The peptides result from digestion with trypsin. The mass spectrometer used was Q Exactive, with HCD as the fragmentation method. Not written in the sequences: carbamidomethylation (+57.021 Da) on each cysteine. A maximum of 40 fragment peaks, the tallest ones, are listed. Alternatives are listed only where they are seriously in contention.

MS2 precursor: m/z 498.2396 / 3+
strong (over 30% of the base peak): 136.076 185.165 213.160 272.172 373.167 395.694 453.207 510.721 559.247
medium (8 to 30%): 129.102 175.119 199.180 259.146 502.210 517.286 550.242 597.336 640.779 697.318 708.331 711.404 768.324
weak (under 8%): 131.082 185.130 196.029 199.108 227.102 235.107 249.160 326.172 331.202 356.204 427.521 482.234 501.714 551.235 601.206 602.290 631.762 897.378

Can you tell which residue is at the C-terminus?
R, that is, arginine.

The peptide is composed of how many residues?
13 amino acid residues.

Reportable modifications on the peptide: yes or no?
Yes, record deamidation on N5.

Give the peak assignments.
ion	m/z
imm(Y)	136.076
y1	175.119
a2	185.165
b2	213.160
y4++	259.146
y10+++	373.167
y7++	395.694
y11+++	427.521
y8++	453.207
y9-H2O++	501.714
y9-NH3++	502.210
y9++	510.721
y4	517.286
y10-H2O++	550.242
y10++	559.247
internal PN[Deamidated]DGTD	601.206
y11++	640.779
y12++	697.318

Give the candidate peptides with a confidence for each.
VLYPN[Deamidated]DGTDEGRR (99%)